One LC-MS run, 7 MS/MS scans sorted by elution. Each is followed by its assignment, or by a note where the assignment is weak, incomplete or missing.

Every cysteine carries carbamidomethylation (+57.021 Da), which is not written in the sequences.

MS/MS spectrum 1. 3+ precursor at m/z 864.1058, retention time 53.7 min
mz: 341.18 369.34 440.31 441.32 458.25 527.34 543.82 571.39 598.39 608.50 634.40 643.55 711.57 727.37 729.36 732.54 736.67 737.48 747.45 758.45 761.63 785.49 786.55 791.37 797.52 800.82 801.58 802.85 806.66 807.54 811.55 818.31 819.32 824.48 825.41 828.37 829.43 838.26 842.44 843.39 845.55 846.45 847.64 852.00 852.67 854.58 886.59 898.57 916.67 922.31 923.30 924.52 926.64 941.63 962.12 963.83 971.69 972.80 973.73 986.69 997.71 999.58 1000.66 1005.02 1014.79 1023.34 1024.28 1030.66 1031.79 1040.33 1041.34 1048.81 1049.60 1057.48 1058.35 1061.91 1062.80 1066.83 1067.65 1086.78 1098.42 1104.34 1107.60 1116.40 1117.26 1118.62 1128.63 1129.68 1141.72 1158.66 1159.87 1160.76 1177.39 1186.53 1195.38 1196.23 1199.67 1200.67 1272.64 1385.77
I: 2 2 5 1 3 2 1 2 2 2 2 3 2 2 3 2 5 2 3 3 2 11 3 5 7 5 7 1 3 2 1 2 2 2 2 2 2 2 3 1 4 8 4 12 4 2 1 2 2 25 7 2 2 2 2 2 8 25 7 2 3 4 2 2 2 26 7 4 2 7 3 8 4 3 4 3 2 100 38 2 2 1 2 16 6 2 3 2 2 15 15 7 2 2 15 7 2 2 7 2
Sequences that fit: {"AEASVSTTLEENAAESLKDIQGAVR with an M+1 precursor": "99%"}
Mods: none
Matched intensity: 46%
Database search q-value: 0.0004
Order taken from the database: A1-E2, A3-S4, L9-E11, N12-S16, L17-K18, D19-I20, Q21-A23, V24-R25
Annotated peaks: 758.45 = y7, 999.58 = y9, 922.31 = y17++, 972.80 = y18++, 1023.34 = y19++, 1066.83 = y20++, 1116.40 = y21++, 1195.38 = y23++, 458.25 = b5, 747.45 = b8, 1118.62 = b11, 916.67 = b18++, 1030.66 = b20++, 1158.66 = b23++, 440.31 = b5-H2O, 527.34 = b6-H2O, 729.36 = b8-H2O, 842.44 = b9-H2O, 441.32 = b5-H2O 13C, 843.39 = b9-H2O 13C, 1000.66 = y9 13C

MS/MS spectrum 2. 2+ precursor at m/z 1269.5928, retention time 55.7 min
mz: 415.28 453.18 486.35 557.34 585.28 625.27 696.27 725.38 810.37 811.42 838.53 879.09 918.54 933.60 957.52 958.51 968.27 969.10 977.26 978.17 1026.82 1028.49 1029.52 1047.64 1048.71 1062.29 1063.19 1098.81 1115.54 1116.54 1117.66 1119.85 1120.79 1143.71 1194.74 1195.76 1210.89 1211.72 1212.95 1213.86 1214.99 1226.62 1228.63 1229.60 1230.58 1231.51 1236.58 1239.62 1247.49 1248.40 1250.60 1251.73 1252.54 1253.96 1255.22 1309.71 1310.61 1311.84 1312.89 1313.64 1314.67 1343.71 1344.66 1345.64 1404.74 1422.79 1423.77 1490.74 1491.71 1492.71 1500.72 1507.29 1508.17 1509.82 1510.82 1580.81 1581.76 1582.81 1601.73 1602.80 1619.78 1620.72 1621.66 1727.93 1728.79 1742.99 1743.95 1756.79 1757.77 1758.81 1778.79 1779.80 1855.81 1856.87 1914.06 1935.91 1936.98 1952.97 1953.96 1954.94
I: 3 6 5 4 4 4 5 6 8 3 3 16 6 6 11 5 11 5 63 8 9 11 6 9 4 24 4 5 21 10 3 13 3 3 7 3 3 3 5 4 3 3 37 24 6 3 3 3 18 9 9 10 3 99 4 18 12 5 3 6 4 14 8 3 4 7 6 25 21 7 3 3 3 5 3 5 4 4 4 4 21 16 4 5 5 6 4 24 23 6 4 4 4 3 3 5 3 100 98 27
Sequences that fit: {"LWDAVPVHEFDLSAFNAGDYDR with an M+1 precursor": "99%"}
Mods: none
Matched intensity: 69%
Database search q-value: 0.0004
Order taken from the database: L1-W2, G18-D19, Y20-R22
Annotated peaks: 453.18 = y3, 625.27 = y5, 696.27 = y6, 810.37 = y7, 957.52 = y8, 1028.49 = y9, 1115.54 = y10, 1228.63 = y11, 1343.71 = y12, 1490.74 = y13, 1619.78 = y14, 1756.79 = y15, 879.09 = y15++, 1855.81 = y16, 1952.97 = y17, 977.26 = y17++, 1026.82 = y18++, 1062.29 = y19++, 1119.85 = y20++, 415.28 = b3, 486.35 = b4, 585.28 = b5, 918.54 = b8, 1047.64 = b9, 1194.74 = b10, 1309.71 = b11, 1422.79 = b12, 1509.82 = b13, 1580.81 = b14, 1727.93 = b15, 1601.73 = y14-H2O, 1602.80 = y14-NH3, 1935.91 = y17-NH3, 1404.74 = b12-H2O, 557.34 = a5, 811.42 = y7 13C, 958.51 = y8 13C, 1048.71 = b9 13C, 1116.54 = y10 13C, 1195.76 = b10 13C, 1229.60 = y11 13C, 1310.61 = b11 13C, 1344.66 = y12 13C, 1423.77 = b12 13C, 1491.71 = y13 13C, 1510.82 = b13 13C, 1581.76 = b14 13C, 1620.72 = y14 13C, 1728.79 = b15 13C, 1757.77 = y15 13C, 1856.87 = y16 13C, 1936.98 = y17-NH3 13C, 1953.96 = y17 13C

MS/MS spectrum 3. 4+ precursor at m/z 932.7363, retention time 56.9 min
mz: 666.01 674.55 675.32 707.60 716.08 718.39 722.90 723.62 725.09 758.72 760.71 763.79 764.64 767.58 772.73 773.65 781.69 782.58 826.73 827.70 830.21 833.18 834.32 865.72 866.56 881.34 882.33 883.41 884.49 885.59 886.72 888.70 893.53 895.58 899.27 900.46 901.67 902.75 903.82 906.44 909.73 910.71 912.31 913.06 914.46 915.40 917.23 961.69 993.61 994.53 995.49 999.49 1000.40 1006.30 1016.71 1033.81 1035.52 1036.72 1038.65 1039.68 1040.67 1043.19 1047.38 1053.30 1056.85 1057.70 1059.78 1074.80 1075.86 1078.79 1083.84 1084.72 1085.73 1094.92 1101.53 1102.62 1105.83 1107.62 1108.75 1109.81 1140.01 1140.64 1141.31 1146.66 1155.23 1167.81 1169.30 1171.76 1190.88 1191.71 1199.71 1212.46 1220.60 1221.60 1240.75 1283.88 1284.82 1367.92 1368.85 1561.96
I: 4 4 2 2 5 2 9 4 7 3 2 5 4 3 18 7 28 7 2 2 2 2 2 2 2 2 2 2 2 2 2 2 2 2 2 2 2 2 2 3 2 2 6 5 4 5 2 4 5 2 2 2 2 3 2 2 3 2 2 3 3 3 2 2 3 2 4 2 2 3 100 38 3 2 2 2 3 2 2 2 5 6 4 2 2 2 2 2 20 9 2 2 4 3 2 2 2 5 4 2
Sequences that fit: {"GRLPDNINLPASVTLPFGCFEQALELKENQDIK with an M+1 precursor": "80%", "GRLPDNINLPASVTLPFGCFEQALELKEN[Deamidated]QDIK": "5%"}
The 1 Da shift has two readings: isotope or deamidation.
Annotated peaks (best match): 1083.84 = y18++, 722.90 = y18+++, 1190.88 = y20++, 993.61 = b9, 781.69 = b15++, 772.73 = b15-H2O++, 994.53 = b9 13C

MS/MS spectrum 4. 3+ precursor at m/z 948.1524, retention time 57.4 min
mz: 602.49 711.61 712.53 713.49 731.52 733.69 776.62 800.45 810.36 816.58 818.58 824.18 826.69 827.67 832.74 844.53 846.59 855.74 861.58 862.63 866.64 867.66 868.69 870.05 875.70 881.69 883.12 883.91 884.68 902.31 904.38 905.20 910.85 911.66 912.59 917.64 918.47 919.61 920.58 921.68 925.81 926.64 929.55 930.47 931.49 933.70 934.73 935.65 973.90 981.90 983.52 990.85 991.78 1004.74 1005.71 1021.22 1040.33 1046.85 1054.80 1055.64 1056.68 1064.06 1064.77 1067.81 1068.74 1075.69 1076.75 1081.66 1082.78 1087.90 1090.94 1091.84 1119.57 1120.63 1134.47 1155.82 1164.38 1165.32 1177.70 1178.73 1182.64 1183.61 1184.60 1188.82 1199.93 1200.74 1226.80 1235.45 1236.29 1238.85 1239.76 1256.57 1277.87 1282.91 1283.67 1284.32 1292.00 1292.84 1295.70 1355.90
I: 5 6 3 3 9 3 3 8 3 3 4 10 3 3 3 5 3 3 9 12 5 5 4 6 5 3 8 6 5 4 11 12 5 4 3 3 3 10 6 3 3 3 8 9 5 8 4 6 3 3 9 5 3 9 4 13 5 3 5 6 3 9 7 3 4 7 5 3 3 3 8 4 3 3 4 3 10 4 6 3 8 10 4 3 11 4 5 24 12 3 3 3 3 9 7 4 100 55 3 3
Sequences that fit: {"ANSAQGQGPNVDKADEALAAAEAFAALKL with an M+1 precursor": "85%", "AN[Deamidated]SAQGQGPNVDKADEALAAAEAFAALKL": "5%"}
The 1 Da shift has two readings: isotope or deamidation.
Mods: none
Matched intensity: 34%
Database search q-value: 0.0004
Order taken from the database: A1-A17, E22-A23
Annotated peaks (best match): 862.63 = y8, 933.70 = y9, 1004.74 = y10, 1075.69 = y11, 1188.82 = y12, 919.61 = b19++, 1090.94 = b23++, 1164.38 = b24++, 1199.93 = b25++, 1235.45 = b26++, 1292.00 = b27++, 904.38 = b28+++, 1282.91 = b27-H2O++, 934.73 = y9 13C, 1005.71 = y10 13C, 1076.75 = y11 13C

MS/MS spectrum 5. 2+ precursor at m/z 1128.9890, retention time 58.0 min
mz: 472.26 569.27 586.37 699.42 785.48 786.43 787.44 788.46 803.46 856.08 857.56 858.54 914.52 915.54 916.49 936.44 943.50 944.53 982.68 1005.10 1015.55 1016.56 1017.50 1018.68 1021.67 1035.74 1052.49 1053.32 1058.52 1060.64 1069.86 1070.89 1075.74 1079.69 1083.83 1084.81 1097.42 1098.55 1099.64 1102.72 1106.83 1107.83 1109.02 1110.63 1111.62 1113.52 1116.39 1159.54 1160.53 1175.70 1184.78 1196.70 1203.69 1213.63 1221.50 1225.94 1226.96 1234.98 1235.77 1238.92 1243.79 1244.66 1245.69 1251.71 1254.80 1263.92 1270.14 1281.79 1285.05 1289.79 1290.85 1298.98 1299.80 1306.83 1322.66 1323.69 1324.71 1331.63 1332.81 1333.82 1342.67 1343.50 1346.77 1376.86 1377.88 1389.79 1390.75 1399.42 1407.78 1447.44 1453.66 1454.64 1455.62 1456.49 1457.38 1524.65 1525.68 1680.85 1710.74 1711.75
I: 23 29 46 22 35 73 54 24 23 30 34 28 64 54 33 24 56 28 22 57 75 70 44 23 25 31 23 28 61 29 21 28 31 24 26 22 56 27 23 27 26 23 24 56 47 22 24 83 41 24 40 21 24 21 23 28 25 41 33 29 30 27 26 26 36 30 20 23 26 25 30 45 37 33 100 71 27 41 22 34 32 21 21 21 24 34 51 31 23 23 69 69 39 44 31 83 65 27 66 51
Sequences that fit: {"SVMEVWAMYTDMQDAWHR with an M+1 precursor": "99%"}
Mods: none
Matched intensity: 27%
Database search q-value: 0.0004
Order taken from the database: S1-V2, M3-V5, M12-D14, A15-R18
Annotated peaks: 569.27 = y4, 943.50 = y7, 1058.52 = y8, 1159.54 = y9, 1322.66 = y10, 1453.66 = y11, 1524.65 = y12, 1710.74 = y13, 856.08 = y13++, 1035.74 = y16++, 803.46 = b7, 785.48 = b7-H2O, 944.53 = y7 13C, 1160.53 = y9 13C, 1323.69 = y10 13C, 1454.64 = y11 13C, 1525.68 = y12 13C, 1711.75 = y13 13C

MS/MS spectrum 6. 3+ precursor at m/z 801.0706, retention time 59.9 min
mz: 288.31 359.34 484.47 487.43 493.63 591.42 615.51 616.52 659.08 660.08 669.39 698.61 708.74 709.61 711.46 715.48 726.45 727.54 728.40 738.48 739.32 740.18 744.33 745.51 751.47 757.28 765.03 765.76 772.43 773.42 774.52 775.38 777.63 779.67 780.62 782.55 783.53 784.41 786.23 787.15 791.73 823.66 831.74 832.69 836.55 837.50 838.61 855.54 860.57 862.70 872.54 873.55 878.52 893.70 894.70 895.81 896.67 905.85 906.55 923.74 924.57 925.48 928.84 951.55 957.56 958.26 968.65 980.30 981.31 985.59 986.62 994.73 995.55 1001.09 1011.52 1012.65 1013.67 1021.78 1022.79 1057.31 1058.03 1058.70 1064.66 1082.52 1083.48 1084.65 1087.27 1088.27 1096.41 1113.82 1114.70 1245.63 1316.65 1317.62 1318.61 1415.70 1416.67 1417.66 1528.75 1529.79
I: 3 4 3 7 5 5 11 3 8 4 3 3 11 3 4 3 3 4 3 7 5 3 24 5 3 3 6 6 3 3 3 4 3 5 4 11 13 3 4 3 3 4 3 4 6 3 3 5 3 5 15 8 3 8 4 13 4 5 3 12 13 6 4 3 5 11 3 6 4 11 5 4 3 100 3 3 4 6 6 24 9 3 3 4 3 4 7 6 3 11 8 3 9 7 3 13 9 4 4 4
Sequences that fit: {"AGVEYAFWSAYAVIQEQQALR with an M+1 precursor": "99%"}
Mods: none
Matched intensity: 38%
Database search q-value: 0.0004
Order taken from the database: A1-V3, E4-A6
Annotated peaks: 288.31 = y2, 359.34 = y3, 487.43 = y4, 615.51 = y5, 744.33 = y6, 872.54 = y7, 985.59 = y8, 1084.65 = y9, 1087.27 = y18++, 591.42 = b6, 738.48 = b7, 924.57 = b8, 1011.52 = b9, 1082.52 = b10, 1245.63 = b11, 1316.65 = b12, 1415.70 = b13, 708.74 = b13++, 1528.75 = b14, 893.70 = b16++, 1057.31 = b19++, 1113.82 = b20++, 726.45 = y6-H2O, 616.52 = y5 13C, 745.51 = y6 13C, 873.55 = y7 13C, 925.48 = b8 13C, 986.62 = y8 13C, 1083.48 = b10 13C, 1317.62 = b12 13C, 1416.67 = b13 13C, 1529.79 = b14 13C

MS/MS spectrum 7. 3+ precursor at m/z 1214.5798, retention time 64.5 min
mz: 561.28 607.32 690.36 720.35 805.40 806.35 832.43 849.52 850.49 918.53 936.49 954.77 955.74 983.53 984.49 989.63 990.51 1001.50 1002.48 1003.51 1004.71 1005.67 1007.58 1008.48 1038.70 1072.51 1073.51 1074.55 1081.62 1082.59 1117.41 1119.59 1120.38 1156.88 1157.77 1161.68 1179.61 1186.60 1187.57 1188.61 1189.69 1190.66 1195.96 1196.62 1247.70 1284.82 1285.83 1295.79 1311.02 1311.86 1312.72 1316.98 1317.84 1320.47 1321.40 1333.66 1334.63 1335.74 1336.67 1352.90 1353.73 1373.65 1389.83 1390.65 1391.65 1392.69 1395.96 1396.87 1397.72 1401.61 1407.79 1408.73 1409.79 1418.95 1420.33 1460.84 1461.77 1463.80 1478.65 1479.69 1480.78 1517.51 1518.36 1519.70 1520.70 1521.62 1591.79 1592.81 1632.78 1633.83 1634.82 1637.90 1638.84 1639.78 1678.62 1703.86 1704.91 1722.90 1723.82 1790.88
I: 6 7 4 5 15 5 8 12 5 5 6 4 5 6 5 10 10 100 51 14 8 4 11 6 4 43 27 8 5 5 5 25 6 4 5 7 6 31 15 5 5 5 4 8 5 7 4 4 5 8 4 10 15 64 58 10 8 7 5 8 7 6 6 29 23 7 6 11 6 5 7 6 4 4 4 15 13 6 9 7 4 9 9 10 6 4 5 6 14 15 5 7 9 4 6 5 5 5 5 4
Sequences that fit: {"FFNVVLESAN[Deamidated]GDLALMDAVLEGFNAPVDEGAEER with an M+2 precursor": "90%"}
Mods: deamidation on N10
Matched intensity: 63%
Order taken from the database: F1-V5, L6-E7, N10-G11, D12-L13, D17-V19, P26-V27, G30-R34
Annotated peaks: 561.28 = y5, 690.36 = y6, 805.40 = y7, 1001.50 = y9, 1072.51 = y10, 1186.60 = y11, 1333.66 = y12, 1390.65 = y13, 1519.70 = y14, 1632.78 = y15, 1081.62 = y20++, 1316.98 = y25++, 1352.90 = y26++, 1517.51 = y29++, 607.32 = b5, 849.52 = b7, 936.49 = b8, 1007.58 = b9, 1179.61 = b11, 1407.79 = b13, 1478.65 = b14, 1591.79 = b15, 1722.90 = b16, 1320.47 = b25++, 983.53 = y9-H2O, 1373.65 = y13-NH3, 832.43 = b7-NH3, 918.53 = b8-H2O, 989.63 = b9-H2O, 990.51 = b9-NH3, 1161.68 = b11-H2O, 1704.91 = b16-H2O, 1460.84 = y28++ or b14-H2O, 806.35 = y7 13C, 850.49 = b7 13C, 1002.48 = y9 13C, 1008.48 = b9 13C, 1073.51 = y10 13C, 1187.57 = y11 13C, 1334.63 = y12 13C, 1391.65 = y13 13C, 1408.73 = b13 13C, 1479.69 = b14 13C, 1520.70 = y14 13C, 1592.81 = b15 13C, 1633.83 = y15 13C, 1723.82 = b16 13C

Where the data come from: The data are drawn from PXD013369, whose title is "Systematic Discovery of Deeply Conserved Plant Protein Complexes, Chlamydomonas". Sample origin: Chlamydomonas reinhardtii. Conditions of this sample: run type: fraction series; material: whole cells; fraction: 50. Protease for the digest: trypsin. The method of fragmentation was CID. The fragment scans are low resolution (about ±0.5 m/z).